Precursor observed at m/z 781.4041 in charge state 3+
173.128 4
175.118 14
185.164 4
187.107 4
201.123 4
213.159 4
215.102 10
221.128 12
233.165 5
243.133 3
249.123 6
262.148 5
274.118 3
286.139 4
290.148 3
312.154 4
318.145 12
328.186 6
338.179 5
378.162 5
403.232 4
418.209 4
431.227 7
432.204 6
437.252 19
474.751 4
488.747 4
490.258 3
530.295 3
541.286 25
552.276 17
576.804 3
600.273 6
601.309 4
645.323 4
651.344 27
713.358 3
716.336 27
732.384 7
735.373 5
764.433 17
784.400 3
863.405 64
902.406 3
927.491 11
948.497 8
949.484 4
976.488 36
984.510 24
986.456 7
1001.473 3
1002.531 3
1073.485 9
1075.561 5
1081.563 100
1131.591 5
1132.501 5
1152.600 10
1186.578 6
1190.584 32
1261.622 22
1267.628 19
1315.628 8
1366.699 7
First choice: VRDVMDFIVDAPGYLVDVYR
Match confidence: fairly confident, 90%
Modified residues: none | Chemical formula: C107H164N26O31S | Precursor error: +5.5 ppm | Backbone bonds with an ion: 15 of 19
Interpreted peaks:
y1	175.12
internal IV-CO	185.16
internal DV-CO	187.11
internal IV	213.16
internal DV	215.10
internal VDA	286.14
internal PGY	318.15
internal IVD	328.19
y2	338.18
internal DVY	378.16
internal PGYL	431.23
b7++	432.20
y3	437.25
b8++	488.75
internal PGYLV	530.30
y9++	541.29
y4	552.28
y10++	576.80
b5	601.31
internal PGYLVD	645.32
y5	651.34
b6	716.34
y6	764.43
b7	863.41
y7	927.49
a8	948.50
b8	976.49
y8	984.51
b9	1075.56
y9	1081.56
y10	1152.60
b10	1190.58
b11	1261.62
y11	1267.63
y12	1366.70

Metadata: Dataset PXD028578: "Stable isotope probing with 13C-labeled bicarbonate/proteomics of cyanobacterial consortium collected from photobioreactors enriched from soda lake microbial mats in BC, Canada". Biological source: Phormidium sp. OSCR. Experimental condition: material: cell pellet; treatment: 13C-bicarbonate (2% 13C); setting: stirred photobioreactor, 16:8 h light:dark. Proteins were cut into peptides with trypsin. The instrument in this experiment was Q Exactive; ions were fragmented by HCD.